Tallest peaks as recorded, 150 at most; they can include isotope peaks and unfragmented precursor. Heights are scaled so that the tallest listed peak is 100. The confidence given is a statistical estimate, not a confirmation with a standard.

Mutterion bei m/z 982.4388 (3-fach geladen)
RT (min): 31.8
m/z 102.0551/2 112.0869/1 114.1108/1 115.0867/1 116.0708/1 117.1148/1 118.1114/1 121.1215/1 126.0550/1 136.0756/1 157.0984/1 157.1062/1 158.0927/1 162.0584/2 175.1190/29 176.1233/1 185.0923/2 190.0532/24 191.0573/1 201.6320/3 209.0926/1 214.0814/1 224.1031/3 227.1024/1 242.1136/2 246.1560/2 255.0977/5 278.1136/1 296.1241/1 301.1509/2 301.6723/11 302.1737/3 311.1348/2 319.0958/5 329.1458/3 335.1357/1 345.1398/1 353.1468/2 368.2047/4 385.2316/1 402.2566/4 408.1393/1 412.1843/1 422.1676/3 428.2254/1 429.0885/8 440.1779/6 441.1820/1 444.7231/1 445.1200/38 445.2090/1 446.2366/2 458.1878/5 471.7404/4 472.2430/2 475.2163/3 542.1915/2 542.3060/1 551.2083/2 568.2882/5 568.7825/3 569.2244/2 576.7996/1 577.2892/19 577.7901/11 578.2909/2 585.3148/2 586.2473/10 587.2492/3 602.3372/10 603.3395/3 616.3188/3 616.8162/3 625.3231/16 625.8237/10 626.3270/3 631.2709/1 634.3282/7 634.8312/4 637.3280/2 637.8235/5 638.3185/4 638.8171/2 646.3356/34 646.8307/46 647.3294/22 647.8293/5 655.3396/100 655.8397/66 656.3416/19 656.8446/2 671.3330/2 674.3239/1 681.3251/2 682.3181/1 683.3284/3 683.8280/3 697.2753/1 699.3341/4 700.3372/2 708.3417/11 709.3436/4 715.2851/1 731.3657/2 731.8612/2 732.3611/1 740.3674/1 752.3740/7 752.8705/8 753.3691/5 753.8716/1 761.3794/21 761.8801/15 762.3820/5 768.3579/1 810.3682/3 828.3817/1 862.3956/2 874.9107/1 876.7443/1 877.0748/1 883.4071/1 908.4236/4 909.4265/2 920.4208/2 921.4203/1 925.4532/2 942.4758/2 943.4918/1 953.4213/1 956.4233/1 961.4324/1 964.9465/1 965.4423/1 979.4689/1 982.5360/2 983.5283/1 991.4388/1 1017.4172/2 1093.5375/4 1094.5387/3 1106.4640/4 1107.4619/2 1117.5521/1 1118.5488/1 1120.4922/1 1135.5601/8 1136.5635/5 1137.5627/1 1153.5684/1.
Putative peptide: [Acetyl]-M[Oxidation]EPSGSEQLYEDPDPGGRPQDAEARR
Match confidence: 0.90
Modified residues: acetylation on the N-terminus and oxidation on M1 | Elemental formula: C120H185N37O48S | Theoretical neutral mass: 2944.2893 Da | Bond coverage: 10 of 25 | Protein: Transmembrane and coiled-coil domain family 1 (Tmcc1, D3ZH14) | Location: 1-26
Ion assignments: 175.1190 y1, 402.2566 y3, 201.6320 y3^2, 602.3372 y5, 301.6723 y5^2, 942.4758 y8, 471.7404 y8^2, 655.3396 y12^2, 761.3794 y14^2, 883.4071 y16^2, 964.9465 y17^2, 190.0532 b1, 319.0958 b2, 1017.4172 b9, 157.1062 y1-18, 158.0927 y1-17, 385.2316 y3-17, 585.3148 y5-17, 925.4532 y8-17, 646.3356 y12-18^2, 646.8307 y12-17^2, 752.3740 y14-18^2, 752.8705 y14-17^2, 255.0977 b2-64, 542.1915 b5-18, 953.4213 b9-64, 1106.4640 b20-17^2, 162.0584 a1, 157.0984 internal PS-28, 185.0923 internal PS, 209.0926 internal EP-18, 224.1031 internal PSG-18, 227.1024 internal EP, 242.1136 internal PSG, 329.1458 internal PSGS, 345.1398 internal SEQ, 368.2047 internal PGGR, 408.1393 internal YED, 412.1843 internal PQDA, 428.2254 internal AEAR, 458.1878 internal PSGSE, 586.2473 internal PSGSEQ, 102.0551 immonium E, 112.0869 immonium R-17, 136.0756 immonium Y, 114.1108 reporter ion, 117.1148 reporter ion, 118.1114 reporter ion, 121.1215 reporter ion, 176.1233 y1+i, 191.0573 b1+i, 302.1737 y5^2+i, 472.2430 y8^2+i, 587.2492 internal PSGSEQ+i, 603.3395 y5+i, 647.3294 y12-17^2+i, 647.8293 y12-17^2+2i, 655.8397 y12^2+i, 656.3416 y12^2+2i, 656.8446 y12^2+3i, 753.3691 y14-17^2+i, 753.8716 y14-17^2+2i, 761.8801 y14^2+i, 762.3820 y14^2+2i, 943.4918 y8+i, 965.4423 y17^2+i

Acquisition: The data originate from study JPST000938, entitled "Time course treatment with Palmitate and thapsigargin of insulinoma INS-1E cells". Material from Rattus rattus was analysed. The sample: material: INS-1E insulinoma cells; strain: INS-1E. The digest was prepared with trypsin. Setup: LTQ Orbitrap Velos, HCD.